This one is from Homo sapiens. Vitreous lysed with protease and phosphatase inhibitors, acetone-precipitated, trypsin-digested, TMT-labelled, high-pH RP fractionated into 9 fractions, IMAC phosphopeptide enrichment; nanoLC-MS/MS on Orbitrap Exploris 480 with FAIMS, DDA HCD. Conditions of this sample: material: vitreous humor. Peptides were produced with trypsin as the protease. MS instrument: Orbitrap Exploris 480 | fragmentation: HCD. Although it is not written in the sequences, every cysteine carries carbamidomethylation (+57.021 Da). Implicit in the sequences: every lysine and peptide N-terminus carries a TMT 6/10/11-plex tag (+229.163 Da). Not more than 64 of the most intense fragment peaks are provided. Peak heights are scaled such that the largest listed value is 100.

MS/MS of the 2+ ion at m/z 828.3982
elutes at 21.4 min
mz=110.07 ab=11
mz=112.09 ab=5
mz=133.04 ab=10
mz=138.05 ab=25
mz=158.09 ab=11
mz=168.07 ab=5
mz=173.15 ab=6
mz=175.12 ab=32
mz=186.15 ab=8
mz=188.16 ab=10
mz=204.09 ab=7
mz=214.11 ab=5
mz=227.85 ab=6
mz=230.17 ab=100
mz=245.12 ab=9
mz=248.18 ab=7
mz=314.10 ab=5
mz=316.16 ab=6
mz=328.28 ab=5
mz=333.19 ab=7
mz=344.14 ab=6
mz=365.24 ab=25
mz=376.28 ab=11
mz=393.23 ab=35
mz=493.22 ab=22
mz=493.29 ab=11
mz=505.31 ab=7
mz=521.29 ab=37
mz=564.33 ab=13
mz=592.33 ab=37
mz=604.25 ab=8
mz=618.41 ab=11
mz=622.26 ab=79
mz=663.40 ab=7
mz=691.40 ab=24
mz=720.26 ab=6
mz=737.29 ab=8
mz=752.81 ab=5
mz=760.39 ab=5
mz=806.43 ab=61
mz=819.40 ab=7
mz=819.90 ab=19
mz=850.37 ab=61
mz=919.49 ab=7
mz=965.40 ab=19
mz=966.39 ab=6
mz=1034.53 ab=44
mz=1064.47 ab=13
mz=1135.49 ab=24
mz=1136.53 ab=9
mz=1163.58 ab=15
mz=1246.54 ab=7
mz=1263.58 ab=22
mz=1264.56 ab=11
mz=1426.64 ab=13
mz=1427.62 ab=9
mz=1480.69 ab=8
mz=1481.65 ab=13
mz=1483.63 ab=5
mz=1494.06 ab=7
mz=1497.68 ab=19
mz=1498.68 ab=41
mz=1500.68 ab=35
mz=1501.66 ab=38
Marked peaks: 175.12 y1 +R, 333.19 y3 +AS, 493.22 y4 +C, 622.26 y5 +E, 737.29 y6 +D, 850.37 y7 +L, 965.40 y8 +D, 1064.47 y9 +V, 1135.49 y10 +A, 1263.58 y11 +Q, 393.23 b1 +Y, 521.29 b2 +Q, 592.33 b3 +A, 691.40 b4 +V, 806.43 b5 +D, 919.49 b6 +L, 1034.53 b7 +D, 1163.58 b8 +E, 1481.65 b11 +CAS, 158.09 y1-NH3, 245.12 y2-NH3, 316.16 y3-NH3, 604.25 y5-H2O, 720.26 y6-NH3, 1246.54 y11-NH3, 365.24 a1, 493.29 a2, 564.33 a3, 663.40 a4, 819.40 precursor-H2O^2, 819.90 precursor-NH3^2, 344.14 internal-DLD, 112.09 Imm-R-NH3, 133.04 Imm-C(cam), 230.17 whole tag
Top candidate: YQAVDLDECASR (confident)
Modifications: only the fixed ones; Calculated mass: 1654.7824 Da; Share of listed intensity explained: 70%; Bond coverage: 10 of 11; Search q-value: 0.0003; Taxon: Homo sapiens; Measured neutral mass: 1654.782 Da; Residues whose order the peaks leave open: A10-S11